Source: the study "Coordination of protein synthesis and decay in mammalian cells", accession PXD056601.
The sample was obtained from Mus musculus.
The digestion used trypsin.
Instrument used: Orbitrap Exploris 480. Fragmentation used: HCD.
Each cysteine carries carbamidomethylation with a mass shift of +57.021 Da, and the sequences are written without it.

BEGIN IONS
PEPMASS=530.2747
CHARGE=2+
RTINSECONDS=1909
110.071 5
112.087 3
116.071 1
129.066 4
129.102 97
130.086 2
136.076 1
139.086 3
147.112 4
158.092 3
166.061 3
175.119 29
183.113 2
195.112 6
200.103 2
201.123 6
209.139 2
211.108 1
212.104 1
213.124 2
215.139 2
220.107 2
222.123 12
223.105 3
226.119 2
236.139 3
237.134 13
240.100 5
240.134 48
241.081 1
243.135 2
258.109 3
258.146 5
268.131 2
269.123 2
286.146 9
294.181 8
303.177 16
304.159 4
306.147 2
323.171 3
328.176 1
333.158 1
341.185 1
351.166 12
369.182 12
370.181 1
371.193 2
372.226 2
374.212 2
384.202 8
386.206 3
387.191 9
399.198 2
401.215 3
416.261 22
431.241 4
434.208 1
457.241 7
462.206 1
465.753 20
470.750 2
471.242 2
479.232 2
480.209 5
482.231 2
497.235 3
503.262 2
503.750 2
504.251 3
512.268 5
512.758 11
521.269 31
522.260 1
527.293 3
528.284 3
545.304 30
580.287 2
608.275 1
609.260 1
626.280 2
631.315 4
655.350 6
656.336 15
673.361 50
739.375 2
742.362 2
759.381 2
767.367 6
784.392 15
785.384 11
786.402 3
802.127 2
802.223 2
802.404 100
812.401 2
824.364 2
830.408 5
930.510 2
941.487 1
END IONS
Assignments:
802.404  y6
673.361  y5
240.134  b2-H2O
521.269  precursor-H2O++
545.304  y4
175.119  y1
416.261  y3
465.753  y7++
303.177  y2
656.336  y5-NH3
784.392  y6-H2O
785.384  y6-NH3
387.191  b3
457.241  y7-NH3++
655.350  y5-H2O
240.100  int(EQ-H2O)
258.146  b2
497.235  b4-H2O
158.092  y1-NH3
527.293  y4-H2O
258.109  int(EQ)
386.206  int(KEQ)
112.087  immonium R-NH3
626.280  b5-H2O
215.139  int(EL-CO)
243.135  int(EL)
371.193  int(QEL)
328.176  y5-H2O++
370.181  b6-H2O++
Best candidate: EKEQELQR, almost certain, 99%
Modified residues: none
Elemental formula: C43H74N14O17
Calculated monoisotopic mass: 1058.5356 Da
Mass error: -0.7 ppm
Share of listed intensity explained: 57%
Cleavages seen: 7 of 7
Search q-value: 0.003
Taxon: Mus musculus